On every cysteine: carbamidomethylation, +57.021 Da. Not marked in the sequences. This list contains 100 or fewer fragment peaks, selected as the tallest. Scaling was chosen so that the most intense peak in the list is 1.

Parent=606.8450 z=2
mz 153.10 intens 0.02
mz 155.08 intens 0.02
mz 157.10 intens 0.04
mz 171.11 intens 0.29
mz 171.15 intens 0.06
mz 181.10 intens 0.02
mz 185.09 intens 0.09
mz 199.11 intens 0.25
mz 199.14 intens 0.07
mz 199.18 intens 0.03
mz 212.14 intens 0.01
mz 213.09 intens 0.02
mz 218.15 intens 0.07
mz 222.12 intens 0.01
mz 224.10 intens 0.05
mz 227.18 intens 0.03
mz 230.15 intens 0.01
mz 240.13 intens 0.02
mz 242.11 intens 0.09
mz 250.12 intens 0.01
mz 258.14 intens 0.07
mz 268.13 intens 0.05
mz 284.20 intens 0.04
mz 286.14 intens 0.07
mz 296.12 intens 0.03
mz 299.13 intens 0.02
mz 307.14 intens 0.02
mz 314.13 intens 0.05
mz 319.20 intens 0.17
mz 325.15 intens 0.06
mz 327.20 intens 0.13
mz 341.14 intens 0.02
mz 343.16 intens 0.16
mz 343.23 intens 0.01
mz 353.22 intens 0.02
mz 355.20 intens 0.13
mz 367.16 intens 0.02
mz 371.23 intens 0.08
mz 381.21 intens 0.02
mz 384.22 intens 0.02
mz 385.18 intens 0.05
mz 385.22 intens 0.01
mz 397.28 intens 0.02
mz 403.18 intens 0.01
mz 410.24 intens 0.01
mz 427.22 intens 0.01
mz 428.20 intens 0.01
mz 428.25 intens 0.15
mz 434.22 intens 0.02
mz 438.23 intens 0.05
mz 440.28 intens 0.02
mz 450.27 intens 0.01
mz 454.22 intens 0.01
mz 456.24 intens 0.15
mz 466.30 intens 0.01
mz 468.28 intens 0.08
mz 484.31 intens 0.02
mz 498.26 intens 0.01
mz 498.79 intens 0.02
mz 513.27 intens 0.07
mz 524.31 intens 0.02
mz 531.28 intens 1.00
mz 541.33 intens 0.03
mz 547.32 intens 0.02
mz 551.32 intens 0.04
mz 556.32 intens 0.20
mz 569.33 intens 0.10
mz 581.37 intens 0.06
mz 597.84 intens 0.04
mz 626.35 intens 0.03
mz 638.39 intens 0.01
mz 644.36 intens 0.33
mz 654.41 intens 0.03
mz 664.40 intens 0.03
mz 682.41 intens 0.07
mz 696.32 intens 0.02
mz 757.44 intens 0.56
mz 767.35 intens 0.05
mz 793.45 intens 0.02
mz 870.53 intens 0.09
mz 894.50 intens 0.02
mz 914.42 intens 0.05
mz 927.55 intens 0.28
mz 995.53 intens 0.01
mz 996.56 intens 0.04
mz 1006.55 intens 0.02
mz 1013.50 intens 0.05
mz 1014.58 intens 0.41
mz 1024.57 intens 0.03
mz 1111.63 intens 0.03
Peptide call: TPSGIIIPDTAK
How sure: 99%
Molecular formula: C54H93N13O18
Calculated mass: 1211.6762 Da
Mass error: -0.6 ppm
Matched intensity: 85%
Backbone bonds with an ion: 10 of 11
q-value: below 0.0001
Source protein: Co-chaperonin GroES (groES, O67942)
Protein positions: 22-33
Protein's organism: Aquifex aeolicus
Precursor neutral mass: 1211.675 Da
Order taken from the database: A11-K12
Peak identities:
mz,ion
218.15,y(2)
319.20,y(3)
434.22,y(4)
531.28,y(5)
644.36,y(6)
757.44,y(7)
870.53,y(8)
927.55,y(9)
1014.58,y(10)
1111.63,y(11)
556.32,y(11)^2+
199.11,b(2)
286.14,b(3)
343.16,b(4)
456.24,b(5)
569.33,b(6)
682.41,b(7)
894.50,b(9)
513.27,y(5)-H2O
626.35,y(6)-H2O
996.56,y(10)-H2O
498.79,y(10)-H2O^2+
547.32,y(11)-H2O^2+
181.10,b(2)-H2O
268.13,b(3)-H2O
325.15,b(4)-H2O
438.23,b(5)-H2O
551.32,b(6)-H2O
664.40,b(7)-H2O
171.11,a(2)
258.14,a(3)
428.25,a(5)
654.41,a(7)
597.84,p-H2O^2+
157.10,PS-CO internal
185.09,PS internal
199.18,II-CO internal
213.09,PD internal
224.10,PSG-H2O internal
227.18,II internal
242.11,PSG internal
284.20,GII internal
296.12,PDT-H2O internal
314.13,PDT internal
355.20,PSGI internal
371.23,SGII internal
397.28,GIII internal
427.22,IPDT internal
468.28,PSGII internal
581.37,PSGIII internal

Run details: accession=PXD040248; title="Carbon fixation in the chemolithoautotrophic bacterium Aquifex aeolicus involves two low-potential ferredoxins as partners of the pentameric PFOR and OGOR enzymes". The sample comes from Aquifex aeolicus. Sample details: strain: VF5; material: cells; medium: SME mineral medium with thiosulfate under H2/CO2; time: late exponential phase; extract: total protein extract (5% SDS), S-Trap digestion. Cleaved with trypsin. Tandem mass spectra were obtained on Q Exactive by means of HCD fragmentation.